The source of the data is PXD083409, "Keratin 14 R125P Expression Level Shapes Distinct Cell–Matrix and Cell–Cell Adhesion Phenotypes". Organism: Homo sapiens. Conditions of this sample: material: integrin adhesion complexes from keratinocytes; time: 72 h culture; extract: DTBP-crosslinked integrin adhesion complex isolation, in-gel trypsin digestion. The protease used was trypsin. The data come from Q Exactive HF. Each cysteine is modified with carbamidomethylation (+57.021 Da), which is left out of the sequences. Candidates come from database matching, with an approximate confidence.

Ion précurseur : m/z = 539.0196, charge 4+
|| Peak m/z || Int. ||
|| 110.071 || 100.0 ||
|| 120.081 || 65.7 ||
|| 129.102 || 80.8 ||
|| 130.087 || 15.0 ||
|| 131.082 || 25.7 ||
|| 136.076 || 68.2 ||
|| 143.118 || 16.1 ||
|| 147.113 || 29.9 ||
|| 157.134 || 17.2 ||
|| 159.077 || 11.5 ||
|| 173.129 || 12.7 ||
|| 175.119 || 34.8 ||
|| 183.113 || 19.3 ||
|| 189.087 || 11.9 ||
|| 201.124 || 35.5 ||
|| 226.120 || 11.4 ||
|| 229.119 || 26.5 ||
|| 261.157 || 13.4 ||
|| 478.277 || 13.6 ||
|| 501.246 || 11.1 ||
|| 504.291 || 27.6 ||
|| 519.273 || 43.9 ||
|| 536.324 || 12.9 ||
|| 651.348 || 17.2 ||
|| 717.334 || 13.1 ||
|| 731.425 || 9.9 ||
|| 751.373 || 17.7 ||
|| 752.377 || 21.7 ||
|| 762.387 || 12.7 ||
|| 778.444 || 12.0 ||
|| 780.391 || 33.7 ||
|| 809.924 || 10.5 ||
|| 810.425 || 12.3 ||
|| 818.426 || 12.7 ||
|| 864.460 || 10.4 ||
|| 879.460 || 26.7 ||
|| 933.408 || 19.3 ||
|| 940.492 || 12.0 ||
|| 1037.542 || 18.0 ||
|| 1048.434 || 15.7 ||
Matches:
* LDSELRGM(+15.99)QDLVEDFKNK	good, 90%
Calculated mass: 2152.0470 Da
Precursor error: +1.0 ppm
Explained intensity: 40%
Bond coverage: 7 of 17
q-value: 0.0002
Protein match: Keratin, type II cytoskeletal 6A (KRT6A, P02538)
Measured neutral mass: 2152.049 Da
Order not shown by the fragments: L1-D2, S3-L11, F15-K16
Identified fragments: 120.08 imm F | 129.10 y1-H2O | 130.09 y1-NH3 | 131.08 y2(2+) | 147.11 y1 | 201.12 a2 | 229.12 b2 | 261.16 y2 | 536.32 y4 | 651.35 y5 | 762.39 y6-H2O | 780.39 y6 | 879.46 y7